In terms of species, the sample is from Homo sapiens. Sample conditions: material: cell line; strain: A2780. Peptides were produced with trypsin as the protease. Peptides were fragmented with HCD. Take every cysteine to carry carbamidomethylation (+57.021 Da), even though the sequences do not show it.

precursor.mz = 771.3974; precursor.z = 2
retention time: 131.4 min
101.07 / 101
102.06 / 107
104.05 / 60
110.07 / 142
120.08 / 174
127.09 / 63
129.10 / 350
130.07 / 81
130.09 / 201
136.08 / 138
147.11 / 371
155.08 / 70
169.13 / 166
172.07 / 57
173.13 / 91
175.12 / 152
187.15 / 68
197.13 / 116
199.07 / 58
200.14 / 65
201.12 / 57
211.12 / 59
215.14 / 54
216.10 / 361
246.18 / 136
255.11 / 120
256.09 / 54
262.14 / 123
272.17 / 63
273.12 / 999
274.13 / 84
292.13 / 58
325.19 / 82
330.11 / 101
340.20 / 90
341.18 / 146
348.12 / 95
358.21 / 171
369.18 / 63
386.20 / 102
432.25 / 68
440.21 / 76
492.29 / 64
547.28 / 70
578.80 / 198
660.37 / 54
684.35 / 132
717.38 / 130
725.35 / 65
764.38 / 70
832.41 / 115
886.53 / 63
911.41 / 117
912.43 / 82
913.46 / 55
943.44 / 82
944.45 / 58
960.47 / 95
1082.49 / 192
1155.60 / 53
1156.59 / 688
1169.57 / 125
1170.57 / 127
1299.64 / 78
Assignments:
147.11  y1 +K
246.18  y2 +V
432.25  y4 +AD
547.28  y5 +D
660.37  y6 +I
717.38  y7 +G
832.41  y8 +N(+0.98)
960.47  y9 +Q
1156.59  y11 +PV
578.80  y11 2+
216.10  b2 +TN
273.12  b3 +G
386.20  b4 +L
129.10  y1-H2O
130.09  y1-NH3
943.44  y9-NH3
199.07  b2-NH3
255.11  b3-H2O
256.09  b3-NH3
369.18  b4-NH3
358.21  a4
169.13  PV-CO internal
172.07  NG internal
197.13  PV internal
325.19  PVQ internal
440.21  PVQN(+0.98) internal
101.07  Imm-Q
Match: TNGLPVQN(+0.98)GIDADVK
Assignment confidence: confident
Mods: deamidation on N8 | Theoretical neutral mass: 1540.7733 Da | Bonds covered: 11 of 14 | Protein match: Pumilio homolog 1 (PUM1, Q14671) | Species: Homo sapiens | Neutral mass: 1540.780 Da | Residues whose order the peaks leave open: T1-N2, P5-V6, A12-D13